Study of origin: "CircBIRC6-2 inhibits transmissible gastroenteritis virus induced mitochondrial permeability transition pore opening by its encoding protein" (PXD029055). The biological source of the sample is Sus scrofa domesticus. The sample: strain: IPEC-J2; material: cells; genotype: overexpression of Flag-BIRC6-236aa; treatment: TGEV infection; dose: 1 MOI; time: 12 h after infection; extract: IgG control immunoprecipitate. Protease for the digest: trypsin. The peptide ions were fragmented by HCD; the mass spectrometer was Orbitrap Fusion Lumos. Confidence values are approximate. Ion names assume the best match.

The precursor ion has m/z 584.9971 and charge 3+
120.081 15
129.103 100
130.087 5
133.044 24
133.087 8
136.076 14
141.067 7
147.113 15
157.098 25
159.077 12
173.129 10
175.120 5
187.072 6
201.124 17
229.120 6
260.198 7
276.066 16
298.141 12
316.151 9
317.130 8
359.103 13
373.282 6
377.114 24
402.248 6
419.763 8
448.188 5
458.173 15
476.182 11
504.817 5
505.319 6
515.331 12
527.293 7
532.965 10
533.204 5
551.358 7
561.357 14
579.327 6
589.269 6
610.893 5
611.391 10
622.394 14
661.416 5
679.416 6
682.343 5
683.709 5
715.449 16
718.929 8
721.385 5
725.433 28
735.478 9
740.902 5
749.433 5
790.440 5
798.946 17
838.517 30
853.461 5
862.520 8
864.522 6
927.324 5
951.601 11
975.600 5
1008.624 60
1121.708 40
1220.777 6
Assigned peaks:
147.113 → y1
260.198 → y2
373.282 → y3
611.391 → y5
725.433 → y6
838.517 → y7
419.763 → y7++
951.601 → y8
1008.624 → y9
504.817 → y9++
1121.708 → y10
561.357 → y10++
1220.777 → y11
610.893 → y11++
661.416 → y12++
718.929 → y13++
798.946 → y14++
532.965 → y14+++
157.098 → b2
317.130 → b3
533.204 → b5
130.087 → y1-NH3
790.440 → y14-NH3++
682.343 → b13-NH3++
129.103 → a2
173.129 → int(TV-CO)
201.124 → int(TV)
276.066 → int(C(+57.02)D)
298.141 → int(DTV-H2O)
316.151 → int(DTV)
359.103 → int(C(+57.02)DT-H2O)
377.114 → int(C(+57.02)DT)
476.182 → int(VC(+57.02)DT)
133.044 → imm C(cam)
505.319 → y9++ isotope
Top candidate: GVC(+57.02)DTVLGLLNTHLIK
ID confidence: 0.99
Molecular formula: C77H133N21O23S | Theoretical neutral mass: 1751.9604 Da | Backbone bonds with an ion: 13 of 15 | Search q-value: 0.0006 | Source protein: Stratifin (SFN, A0A8D0RRT7) | Taxon: Sus scrofa | Observed mass: 1751.969 Da